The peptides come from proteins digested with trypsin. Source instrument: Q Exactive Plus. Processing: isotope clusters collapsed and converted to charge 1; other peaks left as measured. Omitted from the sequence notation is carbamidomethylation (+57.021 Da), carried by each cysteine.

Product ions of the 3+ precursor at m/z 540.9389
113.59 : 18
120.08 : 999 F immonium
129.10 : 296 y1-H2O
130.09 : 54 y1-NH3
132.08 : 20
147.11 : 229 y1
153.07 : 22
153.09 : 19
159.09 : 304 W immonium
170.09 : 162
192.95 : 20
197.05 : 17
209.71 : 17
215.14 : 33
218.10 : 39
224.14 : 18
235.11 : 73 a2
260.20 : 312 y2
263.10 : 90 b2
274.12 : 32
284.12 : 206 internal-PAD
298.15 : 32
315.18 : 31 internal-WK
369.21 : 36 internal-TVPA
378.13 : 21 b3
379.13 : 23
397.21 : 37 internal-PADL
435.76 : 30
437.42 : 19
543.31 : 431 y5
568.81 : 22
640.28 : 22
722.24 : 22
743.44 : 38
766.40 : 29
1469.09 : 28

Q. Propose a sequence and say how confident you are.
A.
- FDDWWKTVPADLK 99%

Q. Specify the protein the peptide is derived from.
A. Uncharacterized protein (NVIE_022490, A0A060HMY1), residues 5 to 17.

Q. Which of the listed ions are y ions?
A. y1, y2 and y5.

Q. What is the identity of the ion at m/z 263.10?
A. mz=263.10; ion=b2; description=the first 2 residues (FD), charge 1+

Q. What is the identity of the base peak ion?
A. That peak, m/z 120.08, is F immonium: the immonium ion of phenylalanine.